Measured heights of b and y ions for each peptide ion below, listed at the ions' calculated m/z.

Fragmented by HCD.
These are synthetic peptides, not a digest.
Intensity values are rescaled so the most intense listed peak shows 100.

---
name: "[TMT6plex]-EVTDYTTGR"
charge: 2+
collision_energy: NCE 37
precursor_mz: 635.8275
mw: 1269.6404
peak_list:
  175.119: 23  # y1
  232.140: 5  # y2
  333.188: 5  # y3
  359.213: 30  # b1
  434.236: 4  # y4
  458.281: 15  # b2
  559.329: 10  # b3
  597.299: 87  # y5
  674.356: 100  # b4
  712.326: 8  # y6
  813.374: 12  # y7
  837.419: 27  # b5
  912.442: 24  # y8
  938.467: 14  # b6
  1039.515: 3  # b7

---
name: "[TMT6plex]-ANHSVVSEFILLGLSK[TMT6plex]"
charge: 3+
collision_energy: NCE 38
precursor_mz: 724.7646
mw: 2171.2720
peak_list:
  276.658: 5  # b3²⁺
  320.174: 28  # b4²⁺
  369.708: 36  # b5²⁺
  376.276: 30  # y1
  415.250: 3  # b2
  419.243: 43  # b6²⁺
  462.759: 19  # b7²⁺
  463.308: 46  # y2
  527.280: 100  # b8²⁺
  552.309: 5  # b3
  576.392: 22  # y3
  600.814: 86  # b9²⁺
  633.413: 87  # y4
  639.341: 8  # b4
  657.356: 19  # b10²⁺
  713.898: 4  # b11²⁺
  738.410: 14  # b5
  746.497: 30  # y5
  837.478: 15  # b6
  859.581: 13  # y6
  924.510: 2  # b7
  972.665: 3  # y7
  1053.553: 7  # b8
  1119.734: 2  # y8
  1200.621: 7  # b9
  1313.705: 3  # b10

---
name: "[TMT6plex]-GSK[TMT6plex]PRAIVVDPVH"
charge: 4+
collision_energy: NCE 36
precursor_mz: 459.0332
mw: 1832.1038
peak_list:
  156.077: 82  # y1
  255.145: 3  # y2
  328.883: 3  # b5³⁺
  352.198: 6  # y3
  352.562: 1  # b6³⁺
  366.244: 3  # b3²⁺
  390.257: 3  # b7³⁺
  423.280: 9  # b8³⁺
  456.303: 7  # b9³⁺
  494.645: 100  # b10³⁺
  526.996: 8  # b11³⁺
  584.882: 2  # b7²⁺
  634.416: 5  # b8²⁺
  683.950: 2  # b9²⁺
  741.464: 34  # b10²⁺

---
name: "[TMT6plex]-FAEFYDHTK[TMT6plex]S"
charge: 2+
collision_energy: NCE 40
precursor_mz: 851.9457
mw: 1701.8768
peak_list:
  377.239: 84  # b1
  448.276: 54  # b2
  463.308: 48  # y2
  564.355: 47  # y3
  570.272: 2  # b7²⁺
  577.318: 100  # b3
  620.795: 1  # b8²⁺
  701.414: 58  # y4
  724.387: 39  # b4
  799.424: 3  # b9²⁺
  816.441: 10  # y5
  887.450: 15  # b5
  979.505: 7  # y6
  1002.477: 72  # b6
  1126.573: 5  # y7
  1139.536: 10  # b7
  1240.584: 3  # b8
  1255.616: 2  # y8
  1326.653: 3  # y9

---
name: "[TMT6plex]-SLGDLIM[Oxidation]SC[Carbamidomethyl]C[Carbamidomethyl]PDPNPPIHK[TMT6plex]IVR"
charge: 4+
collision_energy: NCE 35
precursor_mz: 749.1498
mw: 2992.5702
peak_list:
  175.119: 6  # y1
  396.931: 6  # y8³⁺
  546.366: 6  # y7²⁺
  594.893: 56  # y8²⁺
  602.335: 44  # b4
  651.914: 6  # y9²⁺
  700.440: 100  # y10²⁺
  715.419: 62  # b5
  757.954: 3  # y11²⁺
  806.480: 28  # y12²⁺
  828.503: 44  # b6
  886.496: 9  # y13²⁺
  966.511: 3  # y14²⁺
  975.538: 9  # b7
  1010.027: 9  # y15²⁺
  1062.570: 3  # b8
  1091.725: 6  # y7
  1188.778: 19  # y8
  1399.874: 6  # y10

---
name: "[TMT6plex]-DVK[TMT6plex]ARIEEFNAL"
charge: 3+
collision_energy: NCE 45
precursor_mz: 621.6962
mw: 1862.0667
peak_list:
  132.102: 100  # y1
  203.139: 30  # y2
  345.197: 90  # b1
  401.265: 55  # b3²⁺
  436.784: 37  # b4²⁺
  444.266: 19  # b2
  514.834: 23  # b5²⁺
  635.898: 42  # b7²⁺
  700.419: 63  # b8²⁺
  759.946: 45  # y11²⁺
  773.953: 21  # b9²⁺
  830.975: 30  # b10²⁺
  872.561: 5  # b4

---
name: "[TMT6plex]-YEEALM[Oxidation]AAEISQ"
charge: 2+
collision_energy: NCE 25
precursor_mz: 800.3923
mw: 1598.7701
peak_list:
  147.076: 37  # y1
  234.108: 100  # y2
  347.193: 20  # y3
  476.235: 7  # y4
  522.276: 4  # b2
  547.272: 2  # y5
  618.309: 4  # y6
  651.319: 6  # b3
  722.356: 12  # b4
  765.345: 1  # y7
  835.440: 30  # b5
  982.475: 28  # b6
  1053.512: 22  # b7
  1124.550: 22  # b8
  1253.592: 48  # b9
  1366.676: 23  # b10
  1453.708: 5  # b11

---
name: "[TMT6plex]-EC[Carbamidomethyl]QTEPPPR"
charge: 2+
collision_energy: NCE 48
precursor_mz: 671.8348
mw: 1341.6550
peak_list:
  175.119: 23  # y1
  272.172: 21  # y2
  359.213: 23  # b1
  369.224: 26  # y3
  466.277: 100  # y4
  519.243: 21  # b2
  647.302: 27  # b3
  748.350: 22  # b4
  877.392: 23  # b5

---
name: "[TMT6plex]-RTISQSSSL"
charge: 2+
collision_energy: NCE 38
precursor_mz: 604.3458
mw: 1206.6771
peak_list:
  132.102: 38  # y1
  219.134: 85  # y2
  306.166: 8  # y3
  386.271: 11  # b1
  393.198: 4  # y4
  408.250: 43  # b5²⁺
  451.766: 66  # b6²⁺
  487.319: 4  # b2
  495.283: 100  # b7²⁺
  538.799: 94  # b8²⁺
  600.403: 10  # b3
  687.435: 11  # b4
  815.494: 23  # b5
  902.526: 14  # b6
  989.558: 15  # b7
  1076.590: 8  # b8

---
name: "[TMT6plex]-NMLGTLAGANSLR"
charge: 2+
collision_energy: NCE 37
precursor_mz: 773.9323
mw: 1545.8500
peak_list:
  175.119: 77  # y1
  288.203: 12  # y2
  344.213: 100  # b1
  375.235: 13  # y3
  475.254: 88  # b2
  489.278: 5  # y4
  588.338: 42  # b3
  617.337: 16  # y6
  645.359: 26  # b4
  688.374: 48  # y7
  746.407: 60  # b5
  801.458: 19  # y8
  859.491: 36  # b6
  902.505: 16  # y9
  930.528: 32  # b7
  959.527: 76  # y10
  987.549: 25  # b8
  1058.587: 17  # b9
  1072.611: 51  # y11
  1172.630: 9  # b10
  1203.651: 39  # y12
  1259.661: 7  # b11

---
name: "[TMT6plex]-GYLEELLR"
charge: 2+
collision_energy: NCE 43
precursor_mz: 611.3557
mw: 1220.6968
peak_list:
  175.119: 100  # y1
  287.192: 19  # b1
  288.203: 9  # y2
  401.287: 27  # y3
  450.255: 38  # b2
  468.263: 2  # y7²⁺
  530.330: 24  # y4
  563.339: 35  # b3
  659.372: 8  # y5
  692.382: 65  # b4
  772.456: 7  # y6
  821.424: 91  # b5
  934.508: 22  # b6
  935.520: 13  # y7

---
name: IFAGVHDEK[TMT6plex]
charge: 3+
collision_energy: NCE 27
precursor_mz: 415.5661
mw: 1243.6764
peak_list:
  261.160: 10  # b2
  376.276: 23  # y1
  379.206: 67  # y4²⁺
  428.740: 7  # y5²⁺
  457.251: 21  # y6²⁺
  492.769: 98  # y7²⁺
  505.318: 16  # y2
  566.303: 100  # y8²⁺
  620.345: 25  # y3
  757.404: 14  # y4

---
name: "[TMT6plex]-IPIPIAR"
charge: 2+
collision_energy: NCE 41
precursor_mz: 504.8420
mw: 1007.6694
peak_list:
  175.119: 55  # y1
  246.156: 7  # y2
  343.254: 61  # b1
  359.240: 2  # y3
  440.307: 8  # b2
  456.293: 32  # y4
  553.391: 61  # b3
  569.377: 4  # y5
  666.430: 100  # y6
  763.528: 4  # b5